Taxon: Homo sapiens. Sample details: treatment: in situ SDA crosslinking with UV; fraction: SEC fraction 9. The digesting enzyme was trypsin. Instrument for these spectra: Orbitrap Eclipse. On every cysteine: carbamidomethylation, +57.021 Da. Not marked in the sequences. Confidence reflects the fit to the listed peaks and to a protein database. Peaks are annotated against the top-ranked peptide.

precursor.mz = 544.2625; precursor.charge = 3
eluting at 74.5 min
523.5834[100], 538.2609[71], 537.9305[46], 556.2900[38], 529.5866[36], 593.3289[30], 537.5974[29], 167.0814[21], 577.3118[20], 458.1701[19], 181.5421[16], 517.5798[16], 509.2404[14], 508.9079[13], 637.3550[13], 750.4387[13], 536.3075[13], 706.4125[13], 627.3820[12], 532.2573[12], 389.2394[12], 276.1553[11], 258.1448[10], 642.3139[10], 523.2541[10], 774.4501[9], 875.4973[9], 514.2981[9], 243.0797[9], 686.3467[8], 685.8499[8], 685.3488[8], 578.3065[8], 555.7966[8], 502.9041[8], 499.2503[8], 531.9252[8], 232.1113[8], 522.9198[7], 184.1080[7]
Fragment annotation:
538.2609,prec-18^3+
637.3550,y5
750.4387,y6
536.3075,y4
389.2394,y3
276.1553,y2
258.1448,y2-18
243.0797,b2-17
686.3467,y12^2+
232.1113,a2
Candidate: QMTDPNVALTFLEK with an aluminium ion in place of three protons (+23.958 Da) (unlocalised) [0.40]
Neutral mass: 1629.766 Da